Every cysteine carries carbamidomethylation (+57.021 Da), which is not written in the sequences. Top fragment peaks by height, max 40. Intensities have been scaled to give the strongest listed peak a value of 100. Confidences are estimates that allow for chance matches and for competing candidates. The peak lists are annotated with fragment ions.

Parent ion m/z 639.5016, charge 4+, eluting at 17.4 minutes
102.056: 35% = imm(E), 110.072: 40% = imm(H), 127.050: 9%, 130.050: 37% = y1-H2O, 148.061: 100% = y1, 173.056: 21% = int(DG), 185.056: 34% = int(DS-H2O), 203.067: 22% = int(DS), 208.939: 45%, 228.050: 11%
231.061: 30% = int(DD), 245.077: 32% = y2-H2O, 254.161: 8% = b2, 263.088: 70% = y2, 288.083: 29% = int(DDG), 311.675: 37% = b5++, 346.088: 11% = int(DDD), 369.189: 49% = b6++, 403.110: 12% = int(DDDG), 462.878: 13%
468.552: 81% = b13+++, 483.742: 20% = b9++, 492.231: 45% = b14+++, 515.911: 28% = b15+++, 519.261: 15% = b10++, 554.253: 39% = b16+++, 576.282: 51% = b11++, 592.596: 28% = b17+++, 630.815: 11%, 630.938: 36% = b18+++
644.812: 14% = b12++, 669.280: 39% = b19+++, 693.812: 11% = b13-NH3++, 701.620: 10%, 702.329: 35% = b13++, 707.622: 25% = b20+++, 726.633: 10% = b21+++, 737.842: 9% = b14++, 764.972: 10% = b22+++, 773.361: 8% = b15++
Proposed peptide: RPRPDDSAAANHDAADDDDDGDDE - 99%
Modifications: none
Formula: C97H143N33O49
Calculated monoisotopic mass: 2553.9712 Da
Precursor error: +2.4 ppm
Matched intensity: 91%
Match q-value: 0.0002
Taxon: Macrostomum lignano
Neutral mass: 2553.977 Da
Order not fixed by the main ion series: R1-P2, R3-D5, S7-A9

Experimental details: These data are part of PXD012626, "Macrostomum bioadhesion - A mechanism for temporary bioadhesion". The sample is from Macrostomum lignano. Conditions of this sample: strain: DV1; material: tail tissue; extract: deglycosylated. Digestion enzyme: trypsin. Mass spectrometer: Q Exactive. Fragmentation method: HCD.